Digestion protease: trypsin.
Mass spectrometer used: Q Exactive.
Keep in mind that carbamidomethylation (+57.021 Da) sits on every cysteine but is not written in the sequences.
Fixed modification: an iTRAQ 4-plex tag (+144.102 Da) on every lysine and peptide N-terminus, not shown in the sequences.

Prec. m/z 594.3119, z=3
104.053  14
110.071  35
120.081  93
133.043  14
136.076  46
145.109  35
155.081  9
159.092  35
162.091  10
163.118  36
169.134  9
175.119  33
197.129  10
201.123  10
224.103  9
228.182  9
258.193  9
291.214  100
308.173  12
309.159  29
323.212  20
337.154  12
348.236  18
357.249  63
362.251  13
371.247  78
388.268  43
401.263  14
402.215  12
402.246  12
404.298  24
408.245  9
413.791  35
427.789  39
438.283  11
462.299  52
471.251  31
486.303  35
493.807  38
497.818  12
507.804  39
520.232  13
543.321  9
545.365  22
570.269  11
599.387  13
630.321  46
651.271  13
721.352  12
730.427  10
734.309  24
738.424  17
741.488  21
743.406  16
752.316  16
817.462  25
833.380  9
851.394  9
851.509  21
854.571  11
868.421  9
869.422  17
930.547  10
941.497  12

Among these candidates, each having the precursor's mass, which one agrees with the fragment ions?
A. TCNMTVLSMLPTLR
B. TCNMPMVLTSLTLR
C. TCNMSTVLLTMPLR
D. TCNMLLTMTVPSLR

Option A. The b and y ion matches total 10 for A, 4 for B, 4 for C and 3 for D.

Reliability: confident
Ions assigned: y(1) = 175.119, y(4) = 486.303, y(5) = 599.387, y(6) = 730.427, y(7) = 817.462, y(8) = 930.547, b(3) = 520.232, b(4) = 651.271, b(5) = 752.316, b(6) = 851.394, b(5)-H2O = 734.309, b(6)-H2O = 833.380, imm M = 104.053, imm C(cam) = 133.043, tag ion = 145.109